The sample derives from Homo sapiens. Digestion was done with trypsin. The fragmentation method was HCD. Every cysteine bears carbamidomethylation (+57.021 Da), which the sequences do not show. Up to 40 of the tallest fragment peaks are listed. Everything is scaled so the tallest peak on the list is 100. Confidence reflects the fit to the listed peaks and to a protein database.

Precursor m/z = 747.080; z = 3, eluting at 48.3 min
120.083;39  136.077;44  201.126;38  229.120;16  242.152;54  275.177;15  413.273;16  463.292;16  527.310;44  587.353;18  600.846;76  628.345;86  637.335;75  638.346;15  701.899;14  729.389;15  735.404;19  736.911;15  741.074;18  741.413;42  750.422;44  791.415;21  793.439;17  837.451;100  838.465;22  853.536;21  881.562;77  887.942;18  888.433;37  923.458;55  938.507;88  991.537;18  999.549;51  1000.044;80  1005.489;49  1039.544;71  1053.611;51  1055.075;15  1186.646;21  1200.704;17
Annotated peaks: y2 +QK at 275.177, y5 +TNF at 637.335, y6 +L at 750.422, y7 +S at 837.451, y8 +T at 938.507, y9 +T at 1039.544, y17^2 at 999.549, b2 +IQ at 242.152, b7 at 853.536, b9 +AE at 1053.611, b9^2 at 527.310, b10 +F at 1200.704, b10^2 at 600.846, b12^2 +TT at 701.899, y14-NH3^2 at 791.415, y18-NH3^2 at 1055.075, b13-NH3^2 at 736.911, b14-NH3^2 at 793.439, parent-H2O^3 at 741.074, parent-NH3^3 at 741.413, internal SL at 201.126, imm F at 120.083, y17^2 13C at 1000.044
Rank 1: IQKDRLVAEFTTSLTNFQK
Est. probability: 99%
PTMs: none
Elemental formula: C100H163N27O31
Calculated monoisotopic mass: 2238.2008 Da
Bonds covered: 9 of 18
Organism: Homo sapiens
Neutral mass: 2238.218 Da
Stretches of unproven order: I1-Q2, K3-V7, A8-E9, T15-F17, Q18-K19